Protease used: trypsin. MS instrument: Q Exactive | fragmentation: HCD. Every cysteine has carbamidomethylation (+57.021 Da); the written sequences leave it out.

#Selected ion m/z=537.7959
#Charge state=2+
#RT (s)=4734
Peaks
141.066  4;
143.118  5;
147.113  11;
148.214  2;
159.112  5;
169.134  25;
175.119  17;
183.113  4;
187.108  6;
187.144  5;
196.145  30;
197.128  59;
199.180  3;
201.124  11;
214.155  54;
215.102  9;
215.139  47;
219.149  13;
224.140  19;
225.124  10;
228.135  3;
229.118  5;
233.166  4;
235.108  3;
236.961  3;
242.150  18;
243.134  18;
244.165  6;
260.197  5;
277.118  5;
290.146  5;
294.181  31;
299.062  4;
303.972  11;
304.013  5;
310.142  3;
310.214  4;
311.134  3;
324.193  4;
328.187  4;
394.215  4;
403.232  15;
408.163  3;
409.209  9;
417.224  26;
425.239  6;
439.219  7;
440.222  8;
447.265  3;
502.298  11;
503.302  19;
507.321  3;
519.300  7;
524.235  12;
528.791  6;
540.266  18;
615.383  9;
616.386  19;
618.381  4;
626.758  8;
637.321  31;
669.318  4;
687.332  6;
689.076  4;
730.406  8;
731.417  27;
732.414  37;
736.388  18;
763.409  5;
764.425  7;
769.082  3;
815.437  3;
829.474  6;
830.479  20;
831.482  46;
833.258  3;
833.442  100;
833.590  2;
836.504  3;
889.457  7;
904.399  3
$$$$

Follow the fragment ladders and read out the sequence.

The 2+ precursor at m/z 537.7959 corresponds to a neutral mass of 1073.577 Da.

y-ion series, C-terminus onward, starting at 19.018 (water plus a proton):
y1 147.113: +128.095 = K
y2 294.181: +147.068 = F
y3 409.209: +115.028 = D
y4 524.235: +115.026 = D
y5 637.321: +113.086 = L/I
y6 736.388: +99.067 = V
y7 833.442: +97.054 = P
MH+ minus the last y ion: 241.14 = a gap that may be L/I + Q (this step gives no order)

These singly charged ions give only part of the sequence: <gap 241.14>PVLDDFK. L = Leu or Ile.

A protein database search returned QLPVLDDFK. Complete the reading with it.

QL accounts for the 241.14 gap (calc. 241.143).
Peptide mass: 1073.576 Da (calculated).

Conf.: 99%
Peak assignments: y1 147.113, a2 214.155, b2-18 224.140, b2-17 225.124, b2 242.150, y2 294.181, internal-LPV 310.214, internal-VLD 328.187, y3 409.209, y7^2+ 417.224, internal-PVLD 425.239, y4 524.235, p-18^2+ 528.791, internal-PVLDD 540.266, y5 637.321, internal-PVLDDF 687.332, y6 736.388, y7-18 815.437, y7 833.442
Likely interfering peptide: EIVDLVLDR (2+, m/z 536.31): y1 175.119, b2 243.134, y2 290.146, y3 403.232, y4 502.298, y5 615.383, y6 730.406, y7 829.474